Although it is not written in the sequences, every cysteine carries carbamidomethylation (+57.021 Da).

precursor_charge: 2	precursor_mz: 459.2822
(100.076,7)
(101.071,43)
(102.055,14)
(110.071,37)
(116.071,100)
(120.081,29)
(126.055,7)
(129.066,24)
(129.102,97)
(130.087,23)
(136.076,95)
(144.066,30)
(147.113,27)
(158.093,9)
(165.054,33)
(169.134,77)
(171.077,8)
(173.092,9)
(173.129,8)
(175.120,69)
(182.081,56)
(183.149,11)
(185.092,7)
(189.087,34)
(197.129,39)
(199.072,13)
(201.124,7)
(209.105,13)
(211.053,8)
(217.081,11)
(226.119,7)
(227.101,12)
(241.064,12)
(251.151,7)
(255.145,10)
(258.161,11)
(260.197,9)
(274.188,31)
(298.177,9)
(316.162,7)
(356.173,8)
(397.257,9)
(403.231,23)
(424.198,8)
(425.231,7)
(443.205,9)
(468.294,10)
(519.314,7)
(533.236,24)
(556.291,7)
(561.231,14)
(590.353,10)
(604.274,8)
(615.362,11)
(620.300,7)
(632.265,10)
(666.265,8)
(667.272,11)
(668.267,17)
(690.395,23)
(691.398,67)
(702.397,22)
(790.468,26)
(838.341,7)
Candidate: KVTAFVPR
P(correct): 90%
Mods: none | Formula: C43H72N12O10 | Mass error: +0.4 ppm | Matched intensity: 10% | Bond coverage: 2 of 7 | Source protein: Small ribosomal subunit protein uS12 (S23, Q66SV4) | Residues: 80-87 | Observed mass: 916.550 Da | Order not shown by the fragments: K1-V2, T3-P7
Peak identities:
mz,ion
120.08,imm F
158.09,y_1-NH3
175.12,y_1
255.15,y_2-NH3
690.40,y_6

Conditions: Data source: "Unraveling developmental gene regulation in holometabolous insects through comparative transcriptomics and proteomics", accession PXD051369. Species sampled: Bombyx mori. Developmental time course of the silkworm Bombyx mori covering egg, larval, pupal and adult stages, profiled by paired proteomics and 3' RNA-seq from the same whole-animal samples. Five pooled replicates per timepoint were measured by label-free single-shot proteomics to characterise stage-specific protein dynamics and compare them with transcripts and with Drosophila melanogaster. Sample details: material: whole animal; time: egg, freshly laid (white); stage: egg. Enzyme used for proteolysis: trypsin. Fragmentation: HCD; instrument: Orbitrap Exploris 480.